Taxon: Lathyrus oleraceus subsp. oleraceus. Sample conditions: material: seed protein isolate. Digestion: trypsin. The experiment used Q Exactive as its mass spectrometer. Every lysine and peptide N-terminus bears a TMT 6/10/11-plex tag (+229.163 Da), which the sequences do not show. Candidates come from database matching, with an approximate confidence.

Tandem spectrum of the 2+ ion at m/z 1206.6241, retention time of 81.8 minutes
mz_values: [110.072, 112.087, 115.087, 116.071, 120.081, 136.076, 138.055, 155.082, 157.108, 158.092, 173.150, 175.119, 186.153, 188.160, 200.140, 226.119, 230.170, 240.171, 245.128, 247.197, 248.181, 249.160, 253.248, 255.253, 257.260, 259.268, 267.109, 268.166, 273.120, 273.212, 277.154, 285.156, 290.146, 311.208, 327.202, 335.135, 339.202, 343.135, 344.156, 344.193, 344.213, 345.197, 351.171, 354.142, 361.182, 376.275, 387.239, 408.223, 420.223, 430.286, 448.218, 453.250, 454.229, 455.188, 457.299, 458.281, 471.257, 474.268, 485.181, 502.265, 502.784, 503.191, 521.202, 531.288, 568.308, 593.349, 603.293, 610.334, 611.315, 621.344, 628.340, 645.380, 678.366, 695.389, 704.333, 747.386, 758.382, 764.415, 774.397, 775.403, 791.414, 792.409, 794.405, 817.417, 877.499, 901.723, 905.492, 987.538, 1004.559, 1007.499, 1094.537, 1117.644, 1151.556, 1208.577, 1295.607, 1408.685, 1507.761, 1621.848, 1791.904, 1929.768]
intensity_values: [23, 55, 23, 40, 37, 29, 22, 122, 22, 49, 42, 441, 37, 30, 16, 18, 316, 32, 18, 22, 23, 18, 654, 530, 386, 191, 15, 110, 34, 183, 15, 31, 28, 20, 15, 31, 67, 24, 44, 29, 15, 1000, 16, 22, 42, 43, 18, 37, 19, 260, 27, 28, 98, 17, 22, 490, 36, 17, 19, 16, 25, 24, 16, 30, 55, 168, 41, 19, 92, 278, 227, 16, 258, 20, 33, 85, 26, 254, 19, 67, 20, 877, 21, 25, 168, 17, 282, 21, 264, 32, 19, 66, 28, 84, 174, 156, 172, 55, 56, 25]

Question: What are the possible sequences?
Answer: DLYGNIVLSGGSTMFPGIADR
Reliability: 0.99

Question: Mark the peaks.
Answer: 345.197 b1 | 792.409 b5 | 458.281 b2 | 175.119 y1 | 230.170 whole tag | 905.492 b6 | 621.344 b3 | 1004.559 b7 | 430.286 a2 | 678.366 b4 | 764.415 a5 | 628.340 y6 | 1295.607 y13 | 1507.761 y15 | 593.349 a3 | 877.499 a6 | 1408.685 y14 | 155.082 int. PG | 268.166 int. PGI | 454.229 int. PGIAD | 611.315 y6-NH3 | 1208.577 y12 | 339.202 int. PGIA | 775.403 y7 | 1117.644 b8 | 1791.904 y18 | 112.087 imm R-NH3 | 158.092 y1-NH3 | 344.156 y3-NH3 | 361.182 y3 | 120.081 imm F | 273.120 y2-NH3 | 1007.499 y9 | 285.156 int. GNI | 335.135 int. YGN | 531.288 y5 | 136.076 imm Y | 1151.556 y11 | 290.146 y2 | 448.218 int. LYGN | 758.382 y7-NH3 | 157.108 y1-H2O | 987.538 b7-NH3 | 774.397 b5-H2O | 610.334 y6-H2O | 1094.537 y10 | 245.128 int. FP | 249.160 int. LY-CO | 474.268 y4 | 327.202 int. NIV | 277.154 int. LY

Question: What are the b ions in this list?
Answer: b1, b2, b3, b4, b5, b6, b7 and b8.

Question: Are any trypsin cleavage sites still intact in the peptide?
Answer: None.

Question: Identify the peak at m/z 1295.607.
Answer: m/z 1295.607 is identified as y13, representing the last 13 residues (SGGSTMFPGIADR), charge 1+.

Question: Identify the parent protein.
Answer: Actin-3 (P46258, Pisum sativum), residues 294 to 314 (shared; other genes: 7).